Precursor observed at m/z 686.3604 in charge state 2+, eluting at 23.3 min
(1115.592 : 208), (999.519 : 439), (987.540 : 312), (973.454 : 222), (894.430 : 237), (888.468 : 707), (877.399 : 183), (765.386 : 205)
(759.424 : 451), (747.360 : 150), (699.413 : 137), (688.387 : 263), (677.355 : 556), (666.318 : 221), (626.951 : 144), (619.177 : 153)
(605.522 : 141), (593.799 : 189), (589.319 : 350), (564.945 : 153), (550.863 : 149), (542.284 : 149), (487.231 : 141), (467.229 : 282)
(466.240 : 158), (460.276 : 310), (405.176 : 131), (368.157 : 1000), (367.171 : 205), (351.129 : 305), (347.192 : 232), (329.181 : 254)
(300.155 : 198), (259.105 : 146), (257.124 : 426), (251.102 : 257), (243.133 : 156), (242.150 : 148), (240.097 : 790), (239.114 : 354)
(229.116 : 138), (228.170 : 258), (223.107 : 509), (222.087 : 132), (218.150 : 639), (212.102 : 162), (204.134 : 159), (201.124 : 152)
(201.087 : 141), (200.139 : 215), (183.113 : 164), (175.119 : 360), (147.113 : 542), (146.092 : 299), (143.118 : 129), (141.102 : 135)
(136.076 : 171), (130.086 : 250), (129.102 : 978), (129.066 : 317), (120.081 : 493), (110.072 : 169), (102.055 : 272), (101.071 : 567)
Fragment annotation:
- 147.113: y1+ +K
- 218.150: y2+ +A
- 347.192: y3+ +E
- 460.276: y4+ +L
- 589.319: y5+ +E
- 688.387: y6+ +V
- 759.424: y7+ +A
- 888.468: y8+ +E
- 987.540: y9+ +V
- 1115.592: y10+ +Q
- 257.124: b2+ +QQ
- 129.102: y1-H2O+
- 130.086: y1-NH3+
- 200.139: y2-H2O+
- 201.124: y2-NH3+
- 329.181: y3-H2O+
- 239.114: b2-H2O+
- 240.097: b2-NH3+
- 367.171: b3-H2O+
- 368.157: b3-NH3+
- 466.240: b4-H2O+
- 467.229: b4-NH3+
- 666.318: b6-H2O+
- 765.386: b7-H2O+
- 894.430: b8-H2O+
- 101.071: a1+
- 677.355: precursor-H2O++
- 201.087: int EA
- 229.116: int VE
- 243.133: int EL
- 300.155: int VEA
- 102.055: imm E
Top candidate: QQQVEAVELEAK (confidence 99%)
Molecular formula: C58H98N16O22 | Monoisotopic mass: 1370.7042 Da | Mass error: +1.5 ppm | Matched intensity: 63% | Bond coverage: 10 of 11 | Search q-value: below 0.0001 | Species: Homo sapiens | Measured neutral mass: 1370.706 Da | Order taken from the database: none

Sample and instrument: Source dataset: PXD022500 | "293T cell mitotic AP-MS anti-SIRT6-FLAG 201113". Organism(s): Homo sapiens. Sample details: strain: HEK293T; material: cells; treatment: paclitaxel (mitotic arrest); time: mitosis; medium: DMEM with 10% fetal bovine serum; extract: anti-FLAG immunoprecipitation, in-gel digest. The digest was prepared with trypsin. Fragmentation: HCD; instrument: Q Exactive HF.